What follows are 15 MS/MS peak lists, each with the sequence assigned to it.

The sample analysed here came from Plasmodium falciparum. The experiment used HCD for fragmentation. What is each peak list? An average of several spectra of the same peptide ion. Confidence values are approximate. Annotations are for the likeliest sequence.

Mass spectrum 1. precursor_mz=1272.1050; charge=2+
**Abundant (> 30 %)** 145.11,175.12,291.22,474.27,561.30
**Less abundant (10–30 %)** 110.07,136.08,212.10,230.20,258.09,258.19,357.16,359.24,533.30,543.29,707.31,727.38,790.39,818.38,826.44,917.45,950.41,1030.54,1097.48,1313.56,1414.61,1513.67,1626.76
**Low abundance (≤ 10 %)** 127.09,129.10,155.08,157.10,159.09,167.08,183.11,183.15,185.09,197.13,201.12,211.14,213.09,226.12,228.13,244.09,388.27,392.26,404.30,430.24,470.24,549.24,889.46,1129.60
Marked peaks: 175.12 (y1); 549.24 (y4); 707.31 (y6); 950.41 (y8); 1097.48 (y9); 1313.56 (y11); 1414.61 (y12); 1513.67 (y13); 1626.76 (y14); 258.19 (b1); 359.24 (b2); 474.27 (b3); 561.30 (b4); 818.38 (b6); 917.45 (b7); 1030.54 (b8); 1129.60 (b9); 543.29 (b4-H2O); 230.20 (a1); 533.30 (a4); 790.39 (a6); 889.46 (a7); 157.10 (internal-SP-CO); 167.08 (internal-SP-H2O); 183.11 (internal-VT-H2O); 185.09 (internal-SP); 201.12 (internal-VT); 258.09 (internal-PC[Carbamidomethyl]); 357.16 (internal-PC[Carbamidomethyl]V); 470.24 (internal-PC[Carbamidomethyl]VL); 159.09 (Imm-W); 145.11 (intact tag)
Ranked matches:
1) [iTRAQ4plex]-ITDSPC[Carbamidomethyl]VLVTSEFGWSANMER | 0.99

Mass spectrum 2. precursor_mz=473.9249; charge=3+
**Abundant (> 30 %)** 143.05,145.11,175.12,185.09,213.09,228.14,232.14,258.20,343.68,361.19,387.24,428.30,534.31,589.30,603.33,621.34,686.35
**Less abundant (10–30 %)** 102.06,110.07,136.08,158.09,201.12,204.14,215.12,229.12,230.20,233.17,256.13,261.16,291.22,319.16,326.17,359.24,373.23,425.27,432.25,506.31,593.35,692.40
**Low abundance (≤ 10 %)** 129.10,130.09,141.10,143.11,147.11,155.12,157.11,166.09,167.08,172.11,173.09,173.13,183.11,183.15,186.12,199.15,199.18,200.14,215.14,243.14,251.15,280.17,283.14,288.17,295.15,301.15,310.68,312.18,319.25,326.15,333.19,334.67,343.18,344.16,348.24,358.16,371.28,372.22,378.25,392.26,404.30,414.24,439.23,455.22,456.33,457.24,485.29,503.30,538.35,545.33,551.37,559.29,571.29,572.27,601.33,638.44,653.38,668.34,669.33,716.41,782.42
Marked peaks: 175.12 (y1); 232.14 (y2); 361.19 (y3); 589.30 (y5); 295.15 (y5^2); 686.35 (y6); 343.68 (y6^2); 258.20 (b1); 387.24 (b2); 534.31 (b3); 621.34 (b4); 157.11 (y1-H2O); 158.09 (y1-NH3); 215.12 (y2-NH3); 343.18 (y3-H2O); 344.16 (y3-NH3); 457.24 (y4-NH3); 571.29 (y5-H2O); 572.27 (y5-NH3); 668.34 (y6-H2O); 669.33 (y6-NH3); 334.67 (y6-H2O^2); 603.33 (b4-H2O); 716.41 (b5-H2O); 230.20 (a1); 359.24 (a2); 506.31 (a3); 593.35 (a4); 173.13 (internal-SL-CO); 183.11 (internal-SL-H2O); 185.09 (internal-PD-CO); 201.12 (internal-SL); 213.09 (internal-PD); 215.14 (internal-LE-CO); 229.12 (internal-DL); 243.14 (internal-LE); 326.17 (internal-LPD); 358.16 (internal-DLE); 455.22 (internal-PDLE); 102.06 (Imm-E); 145.11 (intact tag)
Ranked matches:
1) [iTRAQ4plex]-IEFSLPDLEGR | 0.99

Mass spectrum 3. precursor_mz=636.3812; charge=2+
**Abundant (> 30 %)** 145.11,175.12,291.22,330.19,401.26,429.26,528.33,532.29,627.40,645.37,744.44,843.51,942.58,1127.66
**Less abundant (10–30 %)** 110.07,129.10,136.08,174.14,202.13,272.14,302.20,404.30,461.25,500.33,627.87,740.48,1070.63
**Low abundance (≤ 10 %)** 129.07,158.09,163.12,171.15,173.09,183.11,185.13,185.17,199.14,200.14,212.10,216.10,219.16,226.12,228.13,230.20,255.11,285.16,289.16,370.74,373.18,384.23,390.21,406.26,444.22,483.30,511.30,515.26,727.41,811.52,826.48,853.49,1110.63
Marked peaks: 175.12 (y1); 289.16 (y2); 390.21 (y3); 461.25 (y4); 532.29 (y5); 645.37 (y6); 744.44 (y7); 843.51 (y8); 942.58 (y9); 1070.63 (y10); 202.13 (b1); 330.19 (b2); 429.26 (b3); 528.33 (b4); 627.40 (b5); 740.48 (b6); 811.52 (b7); 158.09 (y1-NH3); 272.14 (y2-NH3); 373.18 (y3-NH3); 444.22 (y4-NH3); 515.26 (y5-NH3); 727.41 (y7-NH3); 826.48 (y8-NH3); 511.30 (b4-NH3); 174.14 (a1); 302.20 (a2); 401.26 (a3); 500.33 (a4); 627.87 (p-NH3^2); 171.15 (internal-VV-CO); 173.09 (internal-AT); 185.13 (internal-IA); 199.14 (internal-VV); 200.14 (internal-QV-CO); 216.10 (internal-TN); 228.13 (internal-QV); 145.11 (intact tag)
Ranked matches:
1) [iTRAQ4plex]-GQVVVIAATNR | 0.99

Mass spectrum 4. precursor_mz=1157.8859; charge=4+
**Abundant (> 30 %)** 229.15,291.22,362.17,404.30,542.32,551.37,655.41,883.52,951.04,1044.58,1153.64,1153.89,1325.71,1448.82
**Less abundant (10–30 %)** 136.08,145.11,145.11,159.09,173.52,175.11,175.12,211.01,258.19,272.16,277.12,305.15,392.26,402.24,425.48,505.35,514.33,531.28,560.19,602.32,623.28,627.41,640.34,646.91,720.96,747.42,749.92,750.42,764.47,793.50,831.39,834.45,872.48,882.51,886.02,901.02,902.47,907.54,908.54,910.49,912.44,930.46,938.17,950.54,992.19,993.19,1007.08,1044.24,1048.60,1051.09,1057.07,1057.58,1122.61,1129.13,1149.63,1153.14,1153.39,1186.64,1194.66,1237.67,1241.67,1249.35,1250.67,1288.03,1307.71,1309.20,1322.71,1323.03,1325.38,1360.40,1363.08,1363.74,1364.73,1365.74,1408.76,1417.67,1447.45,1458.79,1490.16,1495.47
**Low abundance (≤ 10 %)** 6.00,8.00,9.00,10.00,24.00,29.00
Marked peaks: 291.22 (y1); 404.30 (y2); 551.37 (y3); 793.50 (y5); 907.54 (y6); 646.91 (y8^2); 951.04 (y13^2); 1129.13 (y16^2); 910.49 (y20^3); 1044.24 (y22^3); 1249.35 (y26^3); 1325.38 (y28^3); 1363.08 (y29^3); 1408.76 (y30^3); 258.19 (b1); 542.32 (b3); 655.41 (b4); 883.52 (b6); 749.92 (b10^2); 886.02 (b11^2); 950.54 (b12^2); 1007.08 (b13^2); 1186.64 (b16^2); 834.45 (b17^3); 1307.71 (b18^2); 1364.73 (b19^2); 1048.60 (b14-H2O^2); 514.33 (a3); 627.41 (a4); 1153.39 (p-H2O^4); 1153.64 (p-NH3^4); 159.09 (Imm-W); 145.11 (intact tag); 750.42 (b10^2 13C); 908.54 (y6 13C); 1044.58 (y22^3 13C); 1153.89 (p-NH3^4 13C); 1325.71 (y28^3 13C)
Ranked matches:
1) [iTRAQ4plex]-LFHLIDK[iTRAQ4plex]NNDK[iTRAQ4plex]EITEEELNTWSSFLK[iTRAQ4plex]NEIFLK[iTRAQ4plex] | 0.99

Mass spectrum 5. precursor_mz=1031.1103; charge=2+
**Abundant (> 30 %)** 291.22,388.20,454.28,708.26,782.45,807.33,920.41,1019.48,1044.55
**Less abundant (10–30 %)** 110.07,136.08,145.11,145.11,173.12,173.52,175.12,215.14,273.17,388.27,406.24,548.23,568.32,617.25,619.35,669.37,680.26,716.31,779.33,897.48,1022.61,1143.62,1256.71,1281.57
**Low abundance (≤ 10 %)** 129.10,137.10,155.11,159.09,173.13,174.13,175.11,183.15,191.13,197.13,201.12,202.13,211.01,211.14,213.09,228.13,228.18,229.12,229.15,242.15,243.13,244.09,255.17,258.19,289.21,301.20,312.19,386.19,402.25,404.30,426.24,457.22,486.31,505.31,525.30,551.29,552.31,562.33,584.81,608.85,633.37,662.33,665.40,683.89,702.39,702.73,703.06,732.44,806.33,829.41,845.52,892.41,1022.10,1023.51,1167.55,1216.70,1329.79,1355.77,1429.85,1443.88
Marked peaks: 291.22 (y1); 406.24 (y2); 505.31 (y3); 562.33 (y4); 619.35 (y5); 732.44 (y6); 845.52 (y7); 1429.85 (y13); 258.19 (b1); 552.31 (b9^2); 1216.70 (b10); 608.85 (b10^2); 1329.79 (b11); 665.40 (b11^2); 1022.10 (p-H2O^2); 1022.61 (p-NH3^2); 145.11 (intact tag)
Ranked matches:
1) [iTRAQ4plex]-IMSRPFGVALLIGGVDK[iTRAQ4plex] | 0.99

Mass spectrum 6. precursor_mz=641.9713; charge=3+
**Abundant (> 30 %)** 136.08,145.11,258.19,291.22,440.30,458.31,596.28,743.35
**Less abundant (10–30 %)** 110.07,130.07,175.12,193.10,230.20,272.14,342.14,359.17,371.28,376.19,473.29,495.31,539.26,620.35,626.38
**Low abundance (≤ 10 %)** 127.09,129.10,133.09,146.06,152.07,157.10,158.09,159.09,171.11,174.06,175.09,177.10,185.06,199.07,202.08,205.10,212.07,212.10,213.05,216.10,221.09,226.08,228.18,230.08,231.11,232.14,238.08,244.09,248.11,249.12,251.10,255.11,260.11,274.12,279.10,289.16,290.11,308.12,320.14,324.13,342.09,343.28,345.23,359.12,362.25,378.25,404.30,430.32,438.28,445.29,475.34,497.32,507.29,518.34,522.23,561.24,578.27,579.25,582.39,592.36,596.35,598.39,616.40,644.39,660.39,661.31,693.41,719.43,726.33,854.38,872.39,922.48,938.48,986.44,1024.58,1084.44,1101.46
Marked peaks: 175.12 (y1); 289.16 (y2); 376.19 (y3); 539.26 (y4); 596.28 (y5); 743.35 (y6); 872.39 (y7); 986.44 (y8); 1101.46 (y9); 258.19 (b1); 371.28 (b2); 458.31 (b3); 660.39 (b4); 938.48 (b6); 158.09 (y1-NH3); 272.14 (y2-NH3); 359.17 (y3-NH3); 522.23 (y4-NH3); 578.27 (y5-H2O); 579.25 (y5-NH3); 726.33 (y6-NH3); 854.38 (y7-H2O); 1084.44 (y9-NH3); 440.30 (b3-H2O); 230.20 (a1); 343.28 (a2); 430.32 (a3); 177.10 (internal-FG-CO); 193.10 (internal-GY-CO); 202.08 (internal-SN); 205.10 (internal-FG); 216.10 (internal-NE-CO); 221.09 (internal-GY); 226.08 (internal-NE-H2O); 230.08 (internal-DN); 244.09 (internal-NE); 251.10 (internal-YS); 279.10 (internal-YD); 290.11 (internal-SW[Oxidation]); 308.12 (internal-GYS); 359.12 (internal-DNE); 136.08 (Imm-Y); 159.09 (Imm-W); 145.11 (intact tag)
Ranked matches:
1) [iTRAQ4plex]-LISW[Oxidation]YDNEFGYSNR | 0.99

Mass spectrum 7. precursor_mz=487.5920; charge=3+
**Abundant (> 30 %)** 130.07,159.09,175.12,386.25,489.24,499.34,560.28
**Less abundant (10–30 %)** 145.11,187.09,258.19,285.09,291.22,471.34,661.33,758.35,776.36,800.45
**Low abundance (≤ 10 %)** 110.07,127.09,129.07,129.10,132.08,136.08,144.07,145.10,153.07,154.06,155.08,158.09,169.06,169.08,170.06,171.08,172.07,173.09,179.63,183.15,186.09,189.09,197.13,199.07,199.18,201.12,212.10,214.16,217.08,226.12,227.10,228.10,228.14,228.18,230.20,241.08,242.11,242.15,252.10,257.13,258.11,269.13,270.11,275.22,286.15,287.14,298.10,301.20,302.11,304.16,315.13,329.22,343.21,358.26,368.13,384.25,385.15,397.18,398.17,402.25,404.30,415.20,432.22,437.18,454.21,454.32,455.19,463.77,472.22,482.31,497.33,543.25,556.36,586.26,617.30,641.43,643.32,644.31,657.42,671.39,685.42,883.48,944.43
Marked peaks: 175.12 (y1); 304.16 (y2); 432.22 (y3); 489.24 (y4); 560.28 (y5); 661.33 (y6); 776.36 (y7); 258.19 (b1); 386.25 (b2); 499.34 (b3); 685.42 (b4); 800.45 (b5); 158.09 (y1-NH3); 286.15 (y2-H2O); 287.14 (y2-NH3); 415.20 (y3-NH3); 472.22 (y4-NH3); 543.25 (y5-NH3); 643.32 (y6-H2O); 644.31 (y6-NH3); 758.35 (y7-H2O); 944.43 (y8-H2O); 482.31 (b3-NH3); 883.48 (b6-H2O); 230.20 (a1); 358.26 (a2); 471.34 (a3); 657.42 (a4); 129.07 (internal-AG); 145.10 (internal-TA-CO); 155.08 (internal-TA-H2O); 173.09 (internal-TA); 186.09 (internal-GQ); 189.09 (internal-DT-CO); 199.07 (internal-DT-H2O); 214.16 (internal-QL-CO); 217.08 (internal-DT); 242.15 (internal-QL); 257.13 (internal-AGQ); 258.11 (internal-QE); 302.11 (internal-WD); 315.13 (internal-GQE); 159.09 (Imm-W); 145.11 (intact tag)
Ranked matches:
1) [iTRAQ4plex]-LQLWDTAGQER | 0.99

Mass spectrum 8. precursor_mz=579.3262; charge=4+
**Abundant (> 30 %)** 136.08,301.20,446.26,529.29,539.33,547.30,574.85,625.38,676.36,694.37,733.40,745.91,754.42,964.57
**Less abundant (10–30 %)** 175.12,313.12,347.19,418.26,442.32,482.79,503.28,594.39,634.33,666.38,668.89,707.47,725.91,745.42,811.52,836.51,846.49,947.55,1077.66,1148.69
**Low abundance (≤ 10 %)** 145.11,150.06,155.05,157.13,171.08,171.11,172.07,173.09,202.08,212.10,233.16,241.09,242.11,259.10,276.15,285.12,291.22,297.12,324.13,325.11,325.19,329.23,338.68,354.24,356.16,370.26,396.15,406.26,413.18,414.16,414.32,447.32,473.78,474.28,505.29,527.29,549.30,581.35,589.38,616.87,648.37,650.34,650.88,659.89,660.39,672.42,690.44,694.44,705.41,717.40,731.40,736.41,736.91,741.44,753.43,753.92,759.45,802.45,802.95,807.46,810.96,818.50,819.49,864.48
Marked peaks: 175.12 (y1); 447.32 (y2); 594.39 (y3); 707.47 (y4); 354.24 (y4^2); 836.51 (y5); 964.57 (y6); 482.79 (y6^2); 1077.66 (y7); 539.33 (y7^2); 1148.69 (y8); 574.85 (y8^2); 625.38 (y9^2); 668.89 (y10^2); 725.91 (y11^2); 754.42 (y12^2); 810.96 (y13^2); 276.15 (b1); 347.19 (b2); 446.26 (b3); 547.30 (b4); 694.37 (b5); 807.46 (b6); 864.48 (b7); 690.44 (y4-NH3); 818.50 (y5-H2O); 819.49 (y5-NH3); 947.55 (y6-NH3); 473.78 (y6-H2O^2); 474.28 (y6-NH3^2); 616.87 (y9-NH3^2); 659.89 (y10-H2O^2); 717.40 (y11-NH3^2); 745.42 (y12-H2O^2); 745.91 (y12-NH3^2); 802.45 (y13-NH3^2); 529.29 (b4-H2O); 676.36 (b5-H2O); 418.26 (a3); 666.38 (a5); 171.11 (internal-AV); 172.07 (internal-GN); 173.09 (internal-TA); 202.08 (internal-NS); 241.09 (internal-GNS-H2O); 259.10 (internal-GNS); 145.11 (intact tag); 660.39 (y10-H2O^2 13C); 802.95 (y13-NH3^2 13C)
Ranked matches:
1) [iTRAQ4plex]-MAVTFIGNSTAIQELFK[iTRAQ4plex]R | 0.99

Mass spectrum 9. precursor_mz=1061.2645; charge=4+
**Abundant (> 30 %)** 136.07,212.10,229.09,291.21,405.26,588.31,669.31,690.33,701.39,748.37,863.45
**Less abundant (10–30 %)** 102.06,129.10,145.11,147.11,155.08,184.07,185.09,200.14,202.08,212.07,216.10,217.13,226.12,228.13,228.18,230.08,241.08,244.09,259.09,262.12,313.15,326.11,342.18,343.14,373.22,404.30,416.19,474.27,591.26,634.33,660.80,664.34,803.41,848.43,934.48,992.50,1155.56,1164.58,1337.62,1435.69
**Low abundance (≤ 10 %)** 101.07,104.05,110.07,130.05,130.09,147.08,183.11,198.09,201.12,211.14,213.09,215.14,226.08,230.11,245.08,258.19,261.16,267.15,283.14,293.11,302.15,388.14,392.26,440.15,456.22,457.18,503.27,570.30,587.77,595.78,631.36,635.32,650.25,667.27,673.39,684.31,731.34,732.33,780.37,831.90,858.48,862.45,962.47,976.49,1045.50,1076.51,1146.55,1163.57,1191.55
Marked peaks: 291.21 (y1); 405.26 (y2); 634.33 (y4); 748.37 (y5); 1163.57 (y9); 1435.69 (y12); 258.19 (b1); 373.22 (b2); 474.27 (b3); 588.31 (b4); 701.39 (b5); 848.43 (b6); 962.47 (b7); 1076.51 (b8); 1337.62 (b10); 731.34 (y5-NH3); 1045.50 (y8-NH3); 1146.55 (y9-NH3); 831.90 (y14-NH3^2); 570.30 (b4-H2O); 673.39 (a5); 934.48 (a7); 302.15 (internal-PFG); 313.15 (internal-TNP); 342.18 (internal-INN); 343.14 (internal-NNN); 416.19 (internal-NPFG); 456.22 (internal-INNN); 457.18 (internal-NNNN); 104.05 (Imm-M); 145.11 (intact tag); 635.32 (y4 13C); 732.33 (y5-NH3 13C); 1164.58 (y9 13C)
Ranked matches:
1) [iTRAQ4plex]-IDTNIM[Oxidation]NNNFINNNNNIITTNPFGNTTSNINDNNK[iTRAQ4plex] | 0.90

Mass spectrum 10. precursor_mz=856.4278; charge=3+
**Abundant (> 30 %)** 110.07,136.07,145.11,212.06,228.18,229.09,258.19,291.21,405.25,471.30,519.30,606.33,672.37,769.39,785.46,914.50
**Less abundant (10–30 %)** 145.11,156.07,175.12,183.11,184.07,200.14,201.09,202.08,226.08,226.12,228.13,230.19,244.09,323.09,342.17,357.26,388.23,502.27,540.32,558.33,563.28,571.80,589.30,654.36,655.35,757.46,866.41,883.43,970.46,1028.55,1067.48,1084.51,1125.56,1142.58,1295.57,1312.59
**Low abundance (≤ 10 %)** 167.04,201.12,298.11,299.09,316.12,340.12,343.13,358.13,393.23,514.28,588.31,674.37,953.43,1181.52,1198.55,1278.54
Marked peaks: 291.21 (y1); 405.25 (y2); 519.30 (y3); 606.33 (y4); 769.39 (y5); 883.43 (y6); 970.46 (y7); 1084.51 (y8); 1198.55 (y9); 1312.59 (y10); 258.19 (b1); 357.26 (b2); 471.30 (b3); 558.33 (b4); 672.37 (b5); 785.46 (b6); 914.50 (b7); 1028.55 (b8); 1142.58 (b9); 388.23 (y2-NH3); 502.27 (y3-NH3); 588.31 (y4-H2O); 589.30 (y4-NH3); 866.41 (y6-NH3); 953.43 (y7-NH3); 1067.48 (y8-NH3); 1181.52 (y9-NH3); 1295.57 (y10-NH3); 540.32 (b4-H2O); 654.36 (b5-H2O); 655.35 (b5-NH3); 1125.56 (b9-NH3); 230.19 (a1); 757.46 (a6); 184.07 (internal-NS-H2O); 200.14 (internal-NL-CO); 201.09 (internal-NN-CO); 202.08 (internal-NS); 226.08 (internal-EN-H2O); 228.13 (internal-NL); 229.09 (internal-NN); 244.09 (internal-EN); 298.11 (internal-NSN-H2O); 316.12 (internal-NSN); 340.12 (internal-ENN-H2O); 342.17 (internal-NNI); 343.13 (internal-NNN); 358.13 (internal-ENN); 136.07 (Imm-Y); 145.11 (intact tag)
Ranked matches:
1) [iTRAQ4plex]-IVNSNLENNINNNSNYSNNK[iTRAQ4plex] | 0.99

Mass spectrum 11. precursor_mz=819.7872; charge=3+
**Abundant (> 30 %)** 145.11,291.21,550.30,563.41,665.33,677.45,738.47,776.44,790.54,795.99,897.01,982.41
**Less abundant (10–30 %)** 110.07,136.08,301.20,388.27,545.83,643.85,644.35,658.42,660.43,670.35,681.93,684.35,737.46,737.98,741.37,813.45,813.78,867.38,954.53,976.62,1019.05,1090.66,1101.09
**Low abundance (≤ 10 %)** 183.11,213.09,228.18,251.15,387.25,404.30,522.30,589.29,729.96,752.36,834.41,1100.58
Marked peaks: 291.21 (y1); 563.41 (y2); 677.45 (y3); 790.54 (y4); 976.62 (y5); 1090.66 (y6); 545.83 (y6^2); 681.93 (y7^2); 738.47 (y8^2); 795.99 (y9^2); 897.01 (y11^2); 954.53 (y12^2); 1019.05 (y13^2); 1100.58 (y14^2); 550.30 (b3); 665.33 (b4); 752.36 (b5); 867.38 (b6); 982.41 (b7); 684.35 (b9^2); 741.37 (b10^2); 834.41 (b11^2); 660.43 (y3-NH3); 729.96 (y8-NH3^2); 522.30 (a3); 813.78 (p-H2O^3); 387.25 (internal-K[iTRAQ4plex]N); 136.08 (Imm-Y); 145.11 (intact tag); 1101.09 (y14^2 13C)
Ranked matches:
1) [iTRAQ4plex]-LYEDSDDLK[iTRAQ4plex]NWINK[iTRAQ4plex]K[iTRAQ4plex] | 0.99

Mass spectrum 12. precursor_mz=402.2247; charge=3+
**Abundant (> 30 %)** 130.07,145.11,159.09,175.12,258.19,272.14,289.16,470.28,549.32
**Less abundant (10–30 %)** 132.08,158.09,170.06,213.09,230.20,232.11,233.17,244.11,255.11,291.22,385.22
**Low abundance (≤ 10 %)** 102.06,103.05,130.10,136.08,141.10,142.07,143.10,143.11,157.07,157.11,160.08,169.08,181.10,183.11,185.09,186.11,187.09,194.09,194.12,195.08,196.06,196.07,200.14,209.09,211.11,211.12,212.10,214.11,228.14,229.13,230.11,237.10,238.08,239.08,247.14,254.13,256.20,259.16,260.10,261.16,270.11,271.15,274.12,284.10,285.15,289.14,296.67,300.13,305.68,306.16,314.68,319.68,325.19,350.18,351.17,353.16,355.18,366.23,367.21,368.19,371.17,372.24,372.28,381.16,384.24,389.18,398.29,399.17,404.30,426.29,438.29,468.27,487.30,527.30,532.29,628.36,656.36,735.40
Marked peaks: 175.12 (y1); 289.16 (y2); 549.32 (y4); 735.40 (y5); 258.19 (b1); 470.28 (b3); 656.36 (b4); 157.11 (y1-H2O); 158.09 (y1-NH3); 271.15 (y2-H2O); 272.14 (y2-NH3); 384.24 (y3-H2O); 385.22 (y3-NH3); 532.29 (y4-NH3); 230.20 (a1); 628.36 (a4); 185.09 (internal-PD-CO); 200.14 (internal-LN-CO); 213.09 (internal-PD); 228.14 (internal-LN); 233.17 (internal-FL-CO); 261.16 (internal-FL); 399.17 (internal-PDW); 159.09 (Imm-W); 145.11 (intact tag)
Ranked matches:
1) [iTRAQ4plex]-IPDWFLNR | 0.99

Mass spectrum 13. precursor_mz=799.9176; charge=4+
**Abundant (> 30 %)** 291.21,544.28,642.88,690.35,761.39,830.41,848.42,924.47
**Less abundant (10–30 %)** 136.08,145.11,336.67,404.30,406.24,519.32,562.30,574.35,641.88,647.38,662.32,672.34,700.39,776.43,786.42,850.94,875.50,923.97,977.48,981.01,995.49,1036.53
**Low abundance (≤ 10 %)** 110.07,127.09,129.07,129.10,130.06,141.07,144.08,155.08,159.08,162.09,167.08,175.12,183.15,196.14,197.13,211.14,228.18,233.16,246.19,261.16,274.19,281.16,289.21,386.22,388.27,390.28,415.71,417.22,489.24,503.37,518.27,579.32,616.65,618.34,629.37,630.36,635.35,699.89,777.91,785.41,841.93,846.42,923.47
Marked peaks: 291.21 (y1); 406.24 (y2); 519.32 (y3); 647.38 (y4); 776.43 (y5); 875.50 (y6); 574.35 (y7^2); 642.88 (y8^2); 700.39 (y9^2); 786.42 (y11^2); 850.94 (y12^2); 924.47 (y13^2); 616.65 (y13^3); 981.01 (y14^2); 562.30 (b5); 690.35 (b6); 761.39 (b7); 848.42 (b8); 995.49 (b9); 274.19 (y1-NH3); 629.37 (y4-H2O); 630.36 (y4-NH3); 777.91 (y11-NH3^2); 841.93 (y12-H2O^2); 1036.53 (y15-NH3^2); 386.22 (b3-H2O); 544.28 (b5-H2O); 672.34 (b6-H2O); 830.41 (b8-H2O); 977.48 (b9-H2O); 141.07 (internal-TG-H2O); 159.08 (internal-TG); 233.16 (internal-FL-CO); 261.16 (internal-FL); 110.07 (Imm-H); 145.11 (intact tag)
Ranked matches:
1) [iTRAQ4plex]-GTTGTQASFLQLFEGDDHK[iTRAQ4plex]VEQLDK[iTRAQ4plex] | 0.99

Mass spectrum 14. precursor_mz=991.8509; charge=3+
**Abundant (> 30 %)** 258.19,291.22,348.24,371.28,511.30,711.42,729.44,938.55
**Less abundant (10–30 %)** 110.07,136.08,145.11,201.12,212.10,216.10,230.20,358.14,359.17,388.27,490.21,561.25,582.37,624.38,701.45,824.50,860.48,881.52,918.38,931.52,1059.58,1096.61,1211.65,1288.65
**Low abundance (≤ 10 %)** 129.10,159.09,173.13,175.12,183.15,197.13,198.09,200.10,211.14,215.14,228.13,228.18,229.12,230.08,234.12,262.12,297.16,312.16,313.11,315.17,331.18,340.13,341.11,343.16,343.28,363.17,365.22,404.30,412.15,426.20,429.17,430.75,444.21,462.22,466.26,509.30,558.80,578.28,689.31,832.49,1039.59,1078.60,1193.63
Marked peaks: 291.22 (y1); 348.24 (y2); 511.30 (y3); 624.38 (y4); 711.42 (y5); 824.50 (y6); 881.52 (y7); 938.55 (y8); 1039.59 (y9); 1096.61 (y10); 258.19 (b1); 371.28 (b2); 582.37 (b4); 729.44 (b5); 860.48 (b6); 931.52 (b7); 1059.58 (b8); 1288.65 (b11); 1078.60 (y10-H2O); 1193.63 (y11-NH3); 230.20 (a1); 343.28 (a2); 701.45 (a5); 832.49 (a6); 173.13 (internal-LS-CO); 183.15 (internal-IP-CO); 197.13 (internal-IT-H2O); 198.09 (internal-TN-H2O); 200.10 (internal-AQ); 201.12 (internal-LS); 211.14 (internal-IP); 212.10 (internal-PN); 215.14 (internal-IT); 216.10 (internal-TN); 228.13 (internal-GGL); 229.12 (internal-DI); 230.08 (internal-GGD); 234.12 (internal-NF-CO); 262.12 (internal-NF); 315.17 (internal-GGLS); 343.16 (internal-GGDI); 358.14 (internal-QGGD); 359.17 (internal-PNF); 363.17 (internal-TNF); 444.21 (internal-DITN); 490.21 (internal-PNFM); 561.25 (internal-PNFMA); 689.31 (internal-PNFMAQ); 136.08 (Imm-Y); 145.11 (intact tag)
Ranked matches:
1) [iTRAQ4plex]-IIPNFMAQGGDITNFNGTGGLSIYGK[iTRAQ4plex] | 0.99

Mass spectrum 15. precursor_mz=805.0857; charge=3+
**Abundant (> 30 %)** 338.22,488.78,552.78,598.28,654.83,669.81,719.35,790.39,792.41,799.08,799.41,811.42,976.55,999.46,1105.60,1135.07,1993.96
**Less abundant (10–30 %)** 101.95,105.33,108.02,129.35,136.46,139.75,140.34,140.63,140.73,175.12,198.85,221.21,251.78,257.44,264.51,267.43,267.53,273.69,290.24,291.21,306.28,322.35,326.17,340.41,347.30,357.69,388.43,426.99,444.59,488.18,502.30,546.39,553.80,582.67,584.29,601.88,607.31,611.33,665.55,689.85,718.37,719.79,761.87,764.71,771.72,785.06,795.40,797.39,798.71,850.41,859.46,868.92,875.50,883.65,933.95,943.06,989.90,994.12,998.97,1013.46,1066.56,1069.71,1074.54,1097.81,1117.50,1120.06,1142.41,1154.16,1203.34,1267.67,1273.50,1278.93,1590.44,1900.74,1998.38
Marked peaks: 175.12 (y1); 546.39 (y3); 273.69 (y3^2); 338.22 (y4^2); 875.50 (y6); 976.55 (y7); 488.78 (y7^2); 1105.60 (y8); 689.85 (y10^2); 718.37 (y11^2); 811.42 (y13^2); 868.92 (y14^2); 998.97 (y16^2); 792.41 (b4); 598.28 (b8^2); 654.83 (b9^2); 719.35 (b10^2); 1120.06 (b16^2); 799.08 (p-H2O^3); 799.41 (p-NH3^3); 999.46 (y16^2 13C)
Ranked matches:
1) [iTRAQ4plex]-K[iTRAQ4plex]MEDSVGC[Carbamidomethyl]LETAEEVK[iTRAQ4plex]R | 0.99